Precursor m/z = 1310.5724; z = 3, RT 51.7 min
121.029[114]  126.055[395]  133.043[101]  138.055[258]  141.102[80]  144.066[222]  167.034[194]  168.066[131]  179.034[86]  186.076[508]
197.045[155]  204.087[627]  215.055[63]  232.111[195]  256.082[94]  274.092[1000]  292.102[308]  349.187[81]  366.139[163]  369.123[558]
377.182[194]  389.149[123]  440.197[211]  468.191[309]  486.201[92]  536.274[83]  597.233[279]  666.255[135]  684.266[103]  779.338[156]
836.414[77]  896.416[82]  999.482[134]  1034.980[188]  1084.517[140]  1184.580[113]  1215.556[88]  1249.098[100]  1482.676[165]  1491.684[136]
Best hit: not identified
Precursor neutral mass: 3928.695 Da

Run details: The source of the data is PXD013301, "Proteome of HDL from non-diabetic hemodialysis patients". The sample material stems from Homo sapiens. The study characterises the protein composition of HDL particles isolated from plasma of non-diabetic hemodialysis patients and compares it with HDL from healthy potential kidney donors. Label-free quantification identifies HDL proteins that are more or less abundant in hemodialysis patients. Conditions of this sample: material: HDL from plasma; clinical group: hemodialysis, non-diabetic. Enzymatic digestion was performed using trypsin. Spectrometer: Q Exactive.